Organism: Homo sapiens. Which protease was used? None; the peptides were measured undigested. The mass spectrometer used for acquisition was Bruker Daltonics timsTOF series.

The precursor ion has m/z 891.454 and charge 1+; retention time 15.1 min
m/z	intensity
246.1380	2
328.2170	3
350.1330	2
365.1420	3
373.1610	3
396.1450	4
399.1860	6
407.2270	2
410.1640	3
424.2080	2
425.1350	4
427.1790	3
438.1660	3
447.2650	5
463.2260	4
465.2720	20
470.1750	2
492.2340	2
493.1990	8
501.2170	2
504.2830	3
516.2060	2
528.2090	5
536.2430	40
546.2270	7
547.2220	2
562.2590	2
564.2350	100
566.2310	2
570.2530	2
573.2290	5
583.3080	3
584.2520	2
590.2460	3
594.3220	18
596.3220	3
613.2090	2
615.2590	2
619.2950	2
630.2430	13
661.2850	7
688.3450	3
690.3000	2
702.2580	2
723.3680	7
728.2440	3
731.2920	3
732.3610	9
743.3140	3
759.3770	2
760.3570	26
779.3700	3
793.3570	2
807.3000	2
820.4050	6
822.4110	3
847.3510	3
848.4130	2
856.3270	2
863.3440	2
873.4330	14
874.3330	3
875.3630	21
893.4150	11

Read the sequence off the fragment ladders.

The 1+ precursor ion, m/z 891.454, has neutral mass 890.447 Da.

y series, read from the C-terminus, starting from water plus a proton (19.018):
y ion 328.2170: +309.1992 = a stretch of undetermined residues
y ion 465.2720: +137.0550 = H
y ion 594.3220: +129.0500 = E
y ion 723.3680: +129.0460 = E
y ion 820.4050: +97.0370 = P
Subtracting the last y ion from MH+: 71.05 = A

b ions read from the N-terminal end; the starting point is a proton (1.007):
b ion 427.1790: +426.1717 = a stretch of undetermined residues
b ion 564.2350: +137.0560 = H
b ion 661.2850: +97.0500 = P
b ion 760.3570: +99.0720 = V
Gap between the last b ion and the whole peptide (MH+, less water): 113.09 = L/I

Match = APEEHPVL, mass (calc.) = 890.450 Da. These steps cannot tell L from I.

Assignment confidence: 0.99
Fragment annotation: y(3) (328.2170), int. EEH (396.1450), a(4) (399.1860), b(4) (427.1790), y(4)-H2O (447.2650), int. EHPV (463.2260), y(4) (465.2720), int. PEEH (493.1990), a(5) (536.2430), b(5)-H2O (546.2270), b(5)-H2O isotope (547.2220), b(5) (564.2350), int. PEEHP (590.2460), y(5) (594.3220), b(6) (661.2850), y(6) (723.3680), a(7) (732.3610), b(7) (760.3570), y(7) (820.4050), p-H2O (873.4330)